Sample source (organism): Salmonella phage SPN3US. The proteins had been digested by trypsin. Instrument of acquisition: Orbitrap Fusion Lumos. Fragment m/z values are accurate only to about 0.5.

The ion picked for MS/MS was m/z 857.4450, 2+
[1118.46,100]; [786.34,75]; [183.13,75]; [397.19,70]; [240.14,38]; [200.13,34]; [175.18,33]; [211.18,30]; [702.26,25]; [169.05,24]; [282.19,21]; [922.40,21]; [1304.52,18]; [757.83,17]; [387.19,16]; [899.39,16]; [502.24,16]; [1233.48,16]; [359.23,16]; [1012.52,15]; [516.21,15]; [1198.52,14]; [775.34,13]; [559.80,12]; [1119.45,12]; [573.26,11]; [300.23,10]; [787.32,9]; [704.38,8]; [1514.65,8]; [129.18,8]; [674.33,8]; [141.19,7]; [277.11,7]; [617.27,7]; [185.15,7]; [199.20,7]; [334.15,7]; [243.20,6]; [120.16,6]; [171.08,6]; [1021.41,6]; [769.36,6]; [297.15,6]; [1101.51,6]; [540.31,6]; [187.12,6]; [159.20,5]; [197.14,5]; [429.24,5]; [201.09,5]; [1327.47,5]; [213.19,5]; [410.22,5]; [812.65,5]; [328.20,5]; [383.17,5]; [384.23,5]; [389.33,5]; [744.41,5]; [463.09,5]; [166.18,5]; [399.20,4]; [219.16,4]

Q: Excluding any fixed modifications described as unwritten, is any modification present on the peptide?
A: Nope.

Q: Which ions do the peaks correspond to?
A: 175.18 y1 +R; 389.33 y3 +VD; 502.24 y4 +I; 617.27 y5 +D; 704.38 y6 +S; 775.34 y7 +A; 922.40 y8 +F; 1021.41 y9 +V; 1118.46 y10 +P; 559.80 y10^2+; 1233.48 y11 +D; 1304.52 y12 +A; 1514.65 y14 +PI; 757.83 y14^2+; 200.13 b2 +AQ; 297.15 b3 +P; 410.22 b4 +I; 1101.51 y10-NH3; 183.13 b2-NH3; 463.09 b5-H2O; 120.16 imm. F; 1119.45 y10 13C

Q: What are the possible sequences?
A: AQPIADPVFASDIVDR
Confidence: 0.99

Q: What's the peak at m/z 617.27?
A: m/z 617.27: y5, the last 5 residues (DIVDR), charge 1+.

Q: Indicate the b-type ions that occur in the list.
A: b2, b3 and b4.

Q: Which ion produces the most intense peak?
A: The ion y10 accounts for m/z 1118.46: the last 10 residues (PVFASDIVDR), charge 1+.